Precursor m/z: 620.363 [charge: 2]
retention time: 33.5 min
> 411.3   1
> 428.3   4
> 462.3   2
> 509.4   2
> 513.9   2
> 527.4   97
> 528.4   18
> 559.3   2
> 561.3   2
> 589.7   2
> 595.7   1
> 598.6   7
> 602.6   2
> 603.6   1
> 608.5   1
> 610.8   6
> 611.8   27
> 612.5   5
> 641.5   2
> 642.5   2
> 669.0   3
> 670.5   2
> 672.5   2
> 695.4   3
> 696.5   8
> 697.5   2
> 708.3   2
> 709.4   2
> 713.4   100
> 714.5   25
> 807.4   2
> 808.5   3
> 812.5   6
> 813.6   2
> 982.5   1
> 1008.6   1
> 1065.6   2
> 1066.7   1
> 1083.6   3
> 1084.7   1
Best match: RTGAIVDVPVGR (99%)
Modifications: none; Chemical formula: C53H94N18O16; Theoretical neutral mass: 1238.7095 Da; Bond coverage: 5 of 11; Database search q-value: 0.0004; Measured neutral mass: 1238.711 Da
Fragment annotation:
- y4, 428.3
- y5-H2O, 509.4
- y5, 527.4
- y5 M+1, 528.4
- b6, 598.6
- y6, 642.5
- b7-H2O, 695.4
- b7-NH3, 696.5
- b7-NH3 M+1, 697.5
- b7, 713.4
- b7 M+1, 714.5
- b8, 812.5
- b8 M+1, 813.6
- b10, 1008.6
- y11, 1083.6
- y11 M+1, 1084.7

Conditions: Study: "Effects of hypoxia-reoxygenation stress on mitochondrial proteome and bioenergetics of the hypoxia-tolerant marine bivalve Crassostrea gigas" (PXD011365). Species: Magallana gigas. Recorded for this sample: material: gill mitochondria. Cleavage enzyme: trypsin. Peptides were fragmented with CID. Fragments were measured at unit resolution, so match them within 0.5 m/z.